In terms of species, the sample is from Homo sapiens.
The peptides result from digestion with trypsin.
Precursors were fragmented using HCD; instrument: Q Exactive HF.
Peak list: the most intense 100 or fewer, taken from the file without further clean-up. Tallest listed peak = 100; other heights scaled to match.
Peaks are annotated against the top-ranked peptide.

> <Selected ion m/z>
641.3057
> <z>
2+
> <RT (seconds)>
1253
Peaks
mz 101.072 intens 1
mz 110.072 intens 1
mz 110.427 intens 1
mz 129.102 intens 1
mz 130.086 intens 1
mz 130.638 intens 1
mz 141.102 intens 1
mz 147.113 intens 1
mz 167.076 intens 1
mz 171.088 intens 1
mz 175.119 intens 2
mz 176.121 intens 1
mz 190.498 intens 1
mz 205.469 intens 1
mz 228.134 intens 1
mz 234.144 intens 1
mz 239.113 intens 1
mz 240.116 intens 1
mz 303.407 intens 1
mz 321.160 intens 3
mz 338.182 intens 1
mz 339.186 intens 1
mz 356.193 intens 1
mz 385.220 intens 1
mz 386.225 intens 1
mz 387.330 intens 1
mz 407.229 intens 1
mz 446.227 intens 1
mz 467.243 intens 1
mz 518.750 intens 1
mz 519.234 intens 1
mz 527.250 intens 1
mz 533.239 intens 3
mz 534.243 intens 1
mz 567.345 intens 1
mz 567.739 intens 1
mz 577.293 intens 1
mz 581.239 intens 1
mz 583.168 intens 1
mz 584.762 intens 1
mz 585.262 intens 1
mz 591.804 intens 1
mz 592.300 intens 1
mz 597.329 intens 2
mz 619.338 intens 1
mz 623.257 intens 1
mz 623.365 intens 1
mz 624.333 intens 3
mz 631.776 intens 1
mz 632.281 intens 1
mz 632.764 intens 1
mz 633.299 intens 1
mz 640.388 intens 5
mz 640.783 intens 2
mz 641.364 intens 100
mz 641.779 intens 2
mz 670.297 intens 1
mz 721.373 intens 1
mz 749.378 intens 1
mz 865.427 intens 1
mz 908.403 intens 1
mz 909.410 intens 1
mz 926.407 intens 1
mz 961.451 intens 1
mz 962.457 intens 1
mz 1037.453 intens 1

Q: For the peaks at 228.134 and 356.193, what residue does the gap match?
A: The spacing comes out at 128.059. That corresponds to glutamine (Q), residue mass 128.059.

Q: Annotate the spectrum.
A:
y4: 533.239
y2: 321.160
y1-H2O: 129.102
b3-H2O: 338.182
y1: 147.113
y9^2+: 584.762
b2: 228.134
y7: 926.407
immonium H: 110.072
b8: 961.451
y9^2+ 13C: 585.262
immonium Q: 101.072
y4 13C: 534.243
b8 13C: 962.457
y8-NH3: 1037.453
b3: 356.193
y1-NH3: 130.086
y7-H2O: 908.403
y5: 670.297

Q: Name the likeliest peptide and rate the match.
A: LNQQQHPDC(+71.04)K
ID confidence: 0.90
Not ruled out: none found